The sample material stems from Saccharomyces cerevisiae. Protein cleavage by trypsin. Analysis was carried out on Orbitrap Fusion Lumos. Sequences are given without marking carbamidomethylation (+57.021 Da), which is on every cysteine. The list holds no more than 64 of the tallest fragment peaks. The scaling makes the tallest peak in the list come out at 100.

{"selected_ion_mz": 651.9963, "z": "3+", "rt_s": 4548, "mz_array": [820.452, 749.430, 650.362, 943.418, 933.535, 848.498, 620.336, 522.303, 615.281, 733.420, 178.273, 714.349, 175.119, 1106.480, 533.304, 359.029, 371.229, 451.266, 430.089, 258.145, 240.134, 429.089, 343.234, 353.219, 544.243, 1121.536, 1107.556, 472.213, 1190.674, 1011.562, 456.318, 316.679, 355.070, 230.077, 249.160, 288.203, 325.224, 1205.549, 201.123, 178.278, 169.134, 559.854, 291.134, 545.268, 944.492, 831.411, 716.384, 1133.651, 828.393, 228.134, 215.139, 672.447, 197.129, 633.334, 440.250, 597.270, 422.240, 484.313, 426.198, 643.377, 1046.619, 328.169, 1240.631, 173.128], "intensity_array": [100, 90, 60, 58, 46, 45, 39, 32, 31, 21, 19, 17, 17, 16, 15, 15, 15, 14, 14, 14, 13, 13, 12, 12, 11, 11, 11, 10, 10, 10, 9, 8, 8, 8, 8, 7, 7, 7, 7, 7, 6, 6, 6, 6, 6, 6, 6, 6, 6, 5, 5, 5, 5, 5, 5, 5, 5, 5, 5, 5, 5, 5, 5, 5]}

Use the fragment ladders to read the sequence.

The precursor sits at m/z 651.9963 with charge 3+, so the neutral mass is 1952.967 Da.

y series | from C-terminus | start H2O + H+ (19.018):
y1 175.119: +156.101 = R
y2 288.203: +113.084 = L/I
y3 451.266: +163.063 = Y
y4 522.303: +71.037 = A
y5 650.362: +128.059 = Q
y6 749.430: +99.068 = V
y7 848.498: +99.068 = V
y8 1011.562: +163.064 = Y
y10 1240.631: +229.069 = perhaps D + N (order unknown)
Delta (MH+ - last y): 713.34 = a gap of unknown composition

Here is the b series, read from the N-terminus and starting from a proton (1.007):
b2 197.129: +196.122 = perhaps P + V (order unknown)
b3 328.169: +131.040 = M
b5 544.243: +216.074 = perhaps D + T, or E + S (order unknown)
b6 615.281: +71.038 = A
b7 714.349: +99.068 = V
b8 828.393: +114.044 = N
b9 943.418: +115.025 = D
b10 1106.480: +163.062 = Y
b11 1205.549: +99.069 = V

Putting the steps together: <gap 196.122>M<gap 216.074>AVNDYVVQAYLR. This is not a full sequence. L = Leu or Ile.

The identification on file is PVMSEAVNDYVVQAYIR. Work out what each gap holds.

The gap of 196.122 is PV, calculated 196.121.
The gap of 216.074 is SE, calculated 216.075.
The whole peptide comes to 1952.967 Da, against 1952.967 measured.

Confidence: 99%
Peaks accounted for: 175.119 -> y_1 +R, 288.203 -> y_2 +I, 451.266 -> y_3 +Y, 522.303 -> y_4 +A, 650.362 -> y_5 +Q, 749.430 -> y_6 +V, 848.498 -> y_7 +V, 1011.562 -> y_8 +Y, 1240.631 -> y_10 +ND, 197.129 -> b_2 +PV, 328.169 -> b_3 +M, 544.243 -> b_5 +SE, 615.281 -> b_6 +A, 714.349 -> b_7 +V, 828.393 -> b_8 +N, 943.418 -> b_9 +D, 1106.480 -> b_10 +Y, 1205.549 -> b_11 +V, 633.334 -> y_5-NH3, 597.270 -> b_6-H2O, 169.134 -> a_2, 228.134 -> internal VQ, 230.077 -> internal ND